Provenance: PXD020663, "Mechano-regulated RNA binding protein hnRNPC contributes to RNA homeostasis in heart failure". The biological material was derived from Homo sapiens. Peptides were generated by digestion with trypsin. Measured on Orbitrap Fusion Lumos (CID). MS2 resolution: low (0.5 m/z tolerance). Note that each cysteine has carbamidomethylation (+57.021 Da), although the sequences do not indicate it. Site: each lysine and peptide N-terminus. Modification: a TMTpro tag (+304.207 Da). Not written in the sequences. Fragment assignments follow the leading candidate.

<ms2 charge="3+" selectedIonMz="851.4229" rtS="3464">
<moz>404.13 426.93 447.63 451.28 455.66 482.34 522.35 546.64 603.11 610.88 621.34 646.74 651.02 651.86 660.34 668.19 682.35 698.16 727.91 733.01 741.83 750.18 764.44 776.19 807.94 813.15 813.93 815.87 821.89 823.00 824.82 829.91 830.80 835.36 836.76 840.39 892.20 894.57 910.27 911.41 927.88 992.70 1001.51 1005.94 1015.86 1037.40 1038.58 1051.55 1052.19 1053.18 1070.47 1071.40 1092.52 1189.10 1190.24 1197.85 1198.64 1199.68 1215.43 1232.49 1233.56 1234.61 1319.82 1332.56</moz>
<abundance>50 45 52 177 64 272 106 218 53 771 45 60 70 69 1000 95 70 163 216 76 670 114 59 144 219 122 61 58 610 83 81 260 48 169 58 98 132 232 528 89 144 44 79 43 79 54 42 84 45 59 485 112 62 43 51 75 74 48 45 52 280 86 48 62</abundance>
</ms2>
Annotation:
* 451.28 = y1 +K
* 522.35 = y2 +A
* 682.35 = y3 +C
* 910.27 = y5 +P(+15.99)D
* 455.66 = y5(2+)
* 1070.47 = y6 +C
* 1233.56 = y7 +Y
* 1332.56 = y8 +V
* 927.88 = y12(2+)
* 1001.51 = y13(2+) +F
* 668.19 = y13(3+)
* 835.36 = b4
* 482.34 = b5(2+) +Q
* 1092.52 = b6 +E
* 546.64 = b6(2+)
* 610.88 = b7(2+) +Q
* 1319.82 = b8 +V
* 660.34 = b8(2+)
* 741.83 = b9(2+) +Y
* 821.89 = b10(2+) +C
* 1015.86 = b13(2+) +P(+15.99)DC
* 911.41 = y5 iso1
* 1071.40 = y6 iso1
* 1234.61 = y7 iso1
Top candidate: FVFHQEQVYCP(+15.99)DCAK, probability 70%; other, probability 30%
Precursor neutral mass: 2551.247 Da